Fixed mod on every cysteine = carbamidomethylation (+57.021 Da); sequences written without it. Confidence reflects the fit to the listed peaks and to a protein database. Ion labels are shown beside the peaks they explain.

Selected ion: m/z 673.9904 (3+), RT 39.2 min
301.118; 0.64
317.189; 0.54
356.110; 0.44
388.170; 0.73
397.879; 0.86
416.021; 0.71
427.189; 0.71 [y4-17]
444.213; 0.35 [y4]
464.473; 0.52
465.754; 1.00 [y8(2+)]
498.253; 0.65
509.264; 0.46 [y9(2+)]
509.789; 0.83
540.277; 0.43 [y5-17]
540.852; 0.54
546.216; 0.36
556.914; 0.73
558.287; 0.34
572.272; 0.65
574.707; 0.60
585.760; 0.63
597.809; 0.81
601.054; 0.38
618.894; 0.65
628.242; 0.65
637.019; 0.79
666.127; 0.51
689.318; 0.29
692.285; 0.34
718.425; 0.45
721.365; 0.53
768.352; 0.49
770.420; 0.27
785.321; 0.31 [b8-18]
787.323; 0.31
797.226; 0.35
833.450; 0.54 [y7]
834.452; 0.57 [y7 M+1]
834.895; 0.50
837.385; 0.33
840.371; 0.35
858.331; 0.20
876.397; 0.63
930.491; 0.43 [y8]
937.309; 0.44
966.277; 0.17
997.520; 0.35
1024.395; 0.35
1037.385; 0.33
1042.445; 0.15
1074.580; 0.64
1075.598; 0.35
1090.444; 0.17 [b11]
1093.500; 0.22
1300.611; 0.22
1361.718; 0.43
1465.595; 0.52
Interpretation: ADANGCTLAESPIYLPDGR
Confidence: 60%
Neutral mass: 2018.949 Da

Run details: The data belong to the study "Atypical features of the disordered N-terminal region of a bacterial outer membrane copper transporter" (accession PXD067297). Species: Caulobacter vibrioides NA1000. Experimental condition: strain: NA1000; medium: PYE. Protease for the digest: trypsin. Tandem mass spectra were obtained on timsTOF Pro.